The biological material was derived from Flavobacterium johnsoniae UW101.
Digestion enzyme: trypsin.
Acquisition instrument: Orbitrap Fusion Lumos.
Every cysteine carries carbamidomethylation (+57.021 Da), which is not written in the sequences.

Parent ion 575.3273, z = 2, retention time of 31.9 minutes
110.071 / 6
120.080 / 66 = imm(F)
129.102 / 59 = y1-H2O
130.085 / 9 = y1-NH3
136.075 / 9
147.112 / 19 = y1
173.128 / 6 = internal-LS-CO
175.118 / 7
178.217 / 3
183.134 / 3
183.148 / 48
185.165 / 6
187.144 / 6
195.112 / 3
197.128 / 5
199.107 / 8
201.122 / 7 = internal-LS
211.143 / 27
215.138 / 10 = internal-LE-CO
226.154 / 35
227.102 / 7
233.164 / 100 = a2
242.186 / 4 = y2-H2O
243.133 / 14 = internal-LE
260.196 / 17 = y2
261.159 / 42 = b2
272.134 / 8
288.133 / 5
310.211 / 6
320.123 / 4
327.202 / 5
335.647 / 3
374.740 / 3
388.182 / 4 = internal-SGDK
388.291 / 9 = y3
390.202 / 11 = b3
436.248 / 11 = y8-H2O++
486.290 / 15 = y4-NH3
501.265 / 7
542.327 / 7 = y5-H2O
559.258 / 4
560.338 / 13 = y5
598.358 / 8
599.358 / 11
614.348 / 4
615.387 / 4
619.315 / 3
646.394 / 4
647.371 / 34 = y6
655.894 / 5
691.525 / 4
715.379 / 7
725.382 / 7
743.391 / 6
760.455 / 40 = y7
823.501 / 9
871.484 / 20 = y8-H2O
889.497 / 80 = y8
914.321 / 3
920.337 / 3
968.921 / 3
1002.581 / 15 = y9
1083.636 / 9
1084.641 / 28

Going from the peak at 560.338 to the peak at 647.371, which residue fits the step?
gap=87.033; residue=serine (S); residue mass=87.032

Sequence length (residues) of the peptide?
The peptide has 10 residues.

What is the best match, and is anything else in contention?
{"FLELSGDKLK": "99%"}

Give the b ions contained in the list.
b2 and b3.

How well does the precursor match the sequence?
The m/z calculates to 575.3293, so the error is -3.5 ppm.